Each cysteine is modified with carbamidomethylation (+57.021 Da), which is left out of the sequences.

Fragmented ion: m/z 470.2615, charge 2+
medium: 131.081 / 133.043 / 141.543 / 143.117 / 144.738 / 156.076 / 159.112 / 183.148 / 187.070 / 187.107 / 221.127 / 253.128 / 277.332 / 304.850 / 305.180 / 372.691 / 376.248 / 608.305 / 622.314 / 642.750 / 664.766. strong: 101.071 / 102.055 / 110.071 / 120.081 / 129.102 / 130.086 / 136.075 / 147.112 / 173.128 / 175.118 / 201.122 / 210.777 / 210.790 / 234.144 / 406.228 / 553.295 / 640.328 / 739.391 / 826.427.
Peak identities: y1 at 147.11, y2 at 234.14, y3 at 305.18, y4 at 406.23, y5 at 553.30, y6 at 640.33, y7 at 739.39, y8 at 826.43, b2 at 201.12, y1-H2O at 129.10, y1-NH3 at 130.09, y6-H2O at 622.31, a2 at 173.13, int(SV-CO) at 159.11, int(SV) at 187.11, F immonium at 120.08
Sequence: LSVSFTASK 0.99
PTMs: none
Precursor mass error: +1.2 ppm
Explained intensity: 63%
Backbone bonds with an ion: 8 of 8
From protein: Lysosomal alpha-glucosidase-like (LOC116308764, A0A6P8J4W8)
Observed mass: 938.508 Da
Peptide ends: one end was not made by the enzyme
Residues the ladder does not order: none

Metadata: Biological source: Actinia fragacea. The sample: extract: SDT buffer protein extract, trypsin digest. Protein digestion was performed with trypsin. Source instrument: Q Exactive HF.